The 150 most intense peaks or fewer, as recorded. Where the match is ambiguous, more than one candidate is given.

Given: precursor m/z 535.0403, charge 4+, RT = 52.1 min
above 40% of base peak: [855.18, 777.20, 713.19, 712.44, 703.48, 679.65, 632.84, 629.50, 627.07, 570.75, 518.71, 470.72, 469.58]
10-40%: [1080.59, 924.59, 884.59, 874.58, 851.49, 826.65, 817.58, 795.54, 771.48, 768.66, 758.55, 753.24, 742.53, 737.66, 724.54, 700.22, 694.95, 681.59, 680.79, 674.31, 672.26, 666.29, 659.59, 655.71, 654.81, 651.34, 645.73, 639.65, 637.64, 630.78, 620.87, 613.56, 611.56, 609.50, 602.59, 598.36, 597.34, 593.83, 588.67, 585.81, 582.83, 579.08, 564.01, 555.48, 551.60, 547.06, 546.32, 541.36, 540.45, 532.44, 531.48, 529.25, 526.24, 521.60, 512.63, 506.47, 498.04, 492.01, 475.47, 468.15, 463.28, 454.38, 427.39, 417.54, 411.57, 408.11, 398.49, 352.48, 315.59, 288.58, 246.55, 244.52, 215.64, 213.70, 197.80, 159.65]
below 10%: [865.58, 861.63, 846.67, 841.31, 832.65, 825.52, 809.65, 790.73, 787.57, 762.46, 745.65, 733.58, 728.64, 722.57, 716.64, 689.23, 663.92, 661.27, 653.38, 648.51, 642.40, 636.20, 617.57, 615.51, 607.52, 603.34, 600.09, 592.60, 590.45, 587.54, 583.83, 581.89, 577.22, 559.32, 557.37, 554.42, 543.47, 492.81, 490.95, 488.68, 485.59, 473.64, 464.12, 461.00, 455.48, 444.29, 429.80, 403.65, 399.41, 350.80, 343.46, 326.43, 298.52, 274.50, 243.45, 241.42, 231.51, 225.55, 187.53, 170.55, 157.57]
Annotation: 629.50 is y5; 700.22 is y6; 350.80 is y6(2+); 771.48 is y7; 884.59 is y8; 663.92 is y12(2+); 712.44 is y13(2+); 475.47 is y13(3+); 777.20 is y14(2+); 826.65 is y15(2+); 855.18 is y16(2+); 570.75 is y16(3+); 518.71 is y14(3+) or b9-18(2+)
Proposed peptide: EIWGVEPSRAKLAAPDELR (0.99)
Modified residues: none
Molecular formula: C95H153N27O29
Bonds covered: 9 of 18
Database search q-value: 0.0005
Species: Pogona vitticeps
Observed mass: 2136.132 Da
Order not shown by the fragments: E1-W3, S8-K11, P15-R19

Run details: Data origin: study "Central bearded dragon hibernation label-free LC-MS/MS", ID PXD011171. Sample from Pogona vitticeps. Proteolysis: trypsin. The spectra were recorded on Orbitrap Fusion Lumos. Fragment m/z values are accurate only to about 0.5.